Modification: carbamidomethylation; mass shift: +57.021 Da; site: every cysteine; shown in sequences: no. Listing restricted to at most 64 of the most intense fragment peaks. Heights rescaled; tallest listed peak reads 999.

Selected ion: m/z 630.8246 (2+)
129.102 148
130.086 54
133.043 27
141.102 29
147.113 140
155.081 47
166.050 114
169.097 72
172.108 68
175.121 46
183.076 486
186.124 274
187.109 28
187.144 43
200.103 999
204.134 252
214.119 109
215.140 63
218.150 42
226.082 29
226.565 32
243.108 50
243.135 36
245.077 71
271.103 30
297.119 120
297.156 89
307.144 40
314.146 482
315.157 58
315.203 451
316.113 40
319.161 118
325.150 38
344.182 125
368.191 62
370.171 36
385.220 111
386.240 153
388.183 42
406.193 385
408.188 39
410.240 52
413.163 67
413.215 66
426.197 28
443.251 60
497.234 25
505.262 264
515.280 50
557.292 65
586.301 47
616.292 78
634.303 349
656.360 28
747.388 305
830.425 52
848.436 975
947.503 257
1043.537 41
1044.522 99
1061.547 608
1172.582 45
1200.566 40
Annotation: y_1 147.113 | y_2 204.134 | y_3 319.161 | y_4 406.193 | y_5 505.262 | y_6 634.303 | y_7 747.388 | y_8 848.436 | y_9 947.503 | y_10 1061.547 | b_2 200.103 | b_3 314.146 | b_4 413.215 | y_1-H2O 129.102 | y_1-NH3 130.086 | y_2-H2O 186.124 | y_2-NH3 187.109 | y_4-H2O 388.183 | y_6-H2O 616.292 | y_8-H2O 830.425 | y_10-H2O 1043.537 | y_10-NH3 1044.522 | y_11-NH3 1172.582 | y_11-H2O(2+) 586.301 | b_2-NH3 183.076 | b_3-NH3 297.119 | b_5-NH3 497.234 | a_2 172.108 | a_4 385.220 | int TI-CO 187.144 | int NV 214.119 | int TI 215.140 | int QN 243.108 | int IE 243.135 | int TIE 344.182 | int VTIE 443.251
Candidate peptides:
1. AQNVTIEVSDGK, confident
Chemical formula: C52H89N15O21 | Precursor error: -0.9 ppm | Share of listed intensity explained: 80% | Backbone bonds with an ion: 10 of 11 | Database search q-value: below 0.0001 | Source protein: Uncharacterized protein (Ferpe_1343, H9UD27) | Position in protein: 278-289 | Measured neutral mass: 1259.635 Da | Cleavage: one end was not made by the enzyme | Order taken from the database: A1-Q2

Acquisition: The sample comes from Fervidobacterium pennivorans DSM 9078. Digestion protease: trypsin. Acquired on Orbitrap Exploris 480.